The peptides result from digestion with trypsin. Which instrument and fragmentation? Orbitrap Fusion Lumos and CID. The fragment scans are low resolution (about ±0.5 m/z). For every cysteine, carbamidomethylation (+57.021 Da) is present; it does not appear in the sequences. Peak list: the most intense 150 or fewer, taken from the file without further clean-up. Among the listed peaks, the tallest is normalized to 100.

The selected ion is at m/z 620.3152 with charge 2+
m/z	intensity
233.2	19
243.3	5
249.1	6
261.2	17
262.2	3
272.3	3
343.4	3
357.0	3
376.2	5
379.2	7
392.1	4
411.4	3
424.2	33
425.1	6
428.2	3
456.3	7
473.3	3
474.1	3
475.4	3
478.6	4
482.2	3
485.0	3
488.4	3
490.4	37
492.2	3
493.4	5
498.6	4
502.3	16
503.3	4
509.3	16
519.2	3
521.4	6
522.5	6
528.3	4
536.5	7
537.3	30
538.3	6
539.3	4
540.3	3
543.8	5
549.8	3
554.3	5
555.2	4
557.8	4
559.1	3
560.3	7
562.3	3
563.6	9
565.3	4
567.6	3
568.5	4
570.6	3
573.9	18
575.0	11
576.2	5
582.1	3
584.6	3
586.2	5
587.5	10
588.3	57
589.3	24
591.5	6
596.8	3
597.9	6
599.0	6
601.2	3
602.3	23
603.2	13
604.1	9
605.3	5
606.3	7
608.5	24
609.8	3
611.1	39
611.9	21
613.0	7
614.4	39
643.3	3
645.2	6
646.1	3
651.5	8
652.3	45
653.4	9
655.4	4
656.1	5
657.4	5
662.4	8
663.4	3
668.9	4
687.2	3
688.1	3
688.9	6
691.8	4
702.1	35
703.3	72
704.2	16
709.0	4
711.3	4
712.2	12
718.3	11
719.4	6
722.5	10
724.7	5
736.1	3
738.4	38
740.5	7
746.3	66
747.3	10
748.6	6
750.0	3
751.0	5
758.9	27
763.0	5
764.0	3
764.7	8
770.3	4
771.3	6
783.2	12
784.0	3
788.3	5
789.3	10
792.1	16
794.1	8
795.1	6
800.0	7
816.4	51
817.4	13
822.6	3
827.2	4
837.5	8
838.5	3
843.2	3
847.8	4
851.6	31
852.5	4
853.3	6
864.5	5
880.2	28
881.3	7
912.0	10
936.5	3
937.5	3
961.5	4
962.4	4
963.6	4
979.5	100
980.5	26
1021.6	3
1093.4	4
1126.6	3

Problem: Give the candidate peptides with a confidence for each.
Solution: LFYLDPDTQK
Certainty: 99%

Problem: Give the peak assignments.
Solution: y8 979.5; y6 703.3; y5 588.3; y7 816.4; b5 652.3; precursor-18(2+) 611.1; y8(2+) 490.4; b3 424.2; b4 537.3; y8 iso1 980.5; y5 iso1 589.3; a2 233.2; b2 261.2; y6 iso1 704.2; a4 509.3; y7 iso1 817.4; b5 iso1 653.4; b3 iso1 425.1; b4 iso1 538.3; b7 864.5; y3 376.2; y8-17 962.4; y8-18 961.5; y4-18 473.3; y9 1126.6